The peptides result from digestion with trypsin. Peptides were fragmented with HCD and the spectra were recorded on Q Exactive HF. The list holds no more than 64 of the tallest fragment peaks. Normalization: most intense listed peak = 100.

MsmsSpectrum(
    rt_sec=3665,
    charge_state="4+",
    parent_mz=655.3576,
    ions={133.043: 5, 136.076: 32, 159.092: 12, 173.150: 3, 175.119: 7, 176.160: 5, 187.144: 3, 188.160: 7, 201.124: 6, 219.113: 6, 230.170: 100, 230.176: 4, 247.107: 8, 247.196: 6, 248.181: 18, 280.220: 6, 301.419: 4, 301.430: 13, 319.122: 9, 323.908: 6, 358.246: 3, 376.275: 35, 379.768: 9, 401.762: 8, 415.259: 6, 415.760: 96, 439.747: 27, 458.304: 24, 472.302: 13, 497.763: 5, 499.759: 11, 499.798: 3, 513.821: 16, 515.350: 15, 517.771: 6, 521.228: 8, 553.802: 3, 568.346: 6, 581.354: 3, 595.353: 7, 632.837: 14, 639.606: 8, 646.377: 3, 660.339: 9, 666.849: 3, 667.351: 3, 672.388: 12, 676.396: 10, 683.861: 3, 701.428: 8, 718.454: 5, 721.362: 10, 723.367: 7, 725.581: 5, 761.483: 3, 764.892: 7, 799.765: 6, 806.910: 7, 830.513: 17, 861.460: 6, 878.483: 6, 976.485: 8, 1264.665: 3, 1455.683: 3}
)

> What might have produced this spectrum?
- (tmt)-K(tmt)GADIM(ox)YTGTLDC(cam)WRK(tmt) (very strong, 99%)

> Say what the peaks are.
immonium C(cam) 133.043, immonium Y 136.076, immonium W 159.092, whole tag 230.170, b3++ 358.246, y1 376.275, b4++ 415.760, y4++ 439.747, b5++ 472.302, y2-NH3 515.350, y6++ 553.802, y8++ 632.837, y3-NH3 701.428, y3 718.454, y10++ 764.892, b4 830.513, y4-NH3 861.460, y4 878.483, y5-NH3 976.485, y8 1264.665

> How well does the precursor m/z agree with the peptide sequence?
The calculated m/z is 655.3564, so the error is +1.8 ppm.